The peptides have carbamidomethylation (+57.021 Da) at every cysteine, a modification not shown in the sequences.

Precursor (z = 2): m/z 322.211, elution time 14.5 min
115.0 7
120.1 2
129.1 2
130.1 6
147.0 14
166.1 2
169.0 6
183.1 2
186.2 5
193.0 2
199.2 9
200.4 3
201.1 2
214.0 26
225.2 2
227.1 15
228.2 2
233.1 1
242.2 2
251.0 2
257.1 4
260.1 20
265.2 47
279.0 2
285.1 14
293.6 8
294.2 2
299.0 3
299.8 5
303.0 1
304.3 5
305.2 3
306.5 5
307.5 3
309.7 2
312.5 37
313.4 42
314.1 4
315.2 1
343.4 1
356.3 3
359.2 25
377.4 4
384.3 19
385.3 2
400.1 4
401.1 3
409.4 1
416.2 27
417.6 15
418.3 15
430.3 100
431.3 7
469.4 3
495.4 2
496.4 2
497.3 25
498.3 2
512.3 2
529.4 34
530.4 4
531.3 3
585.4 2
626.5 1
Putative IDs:
#1 GGVAVIK - 99%
Modified residues: none
Share of listed intensity explained: 64%
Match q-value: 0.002
From protein: Chaperonin GroEL (groEL, P28598)
Measured neutral mass: 642.407 Da
Termini: one end was not made by the enzyme
Assigned peaks: b2 = 115.0 | y1-H2O = 129.1 | y1-NH3 = 130.1 | y1 = 147.0 | a3 = 186.2 | b3 = 214.0 | y2 = 260.1 | y5++ = 265.2 | b4 = 285.1 | precursor-H2O++ = 313.4 | y3 = 359.2 | b5 = 384.3 | b5 isotope = 385.3 | y4 = 430.3 | y4 isotope = 431.3 | b6 = 497.3 | b6 isotope = 498.3 | y5-NH3 = 512.3 | y5 = 529.4 | y5 isotope = 530.4

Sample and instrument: The sample was sourced from Bacillus subtilis subsp. subtilis str. 168. Recorded for this sample: strain: 168 trp+; material: cells (intracellular proteins); extract: Arg-C digest; method: LTQ Orbitrap Elite, CID. Fragmentation type: CID. Low-resolution MS/MS; allow 0.5 m/z on fragment masses.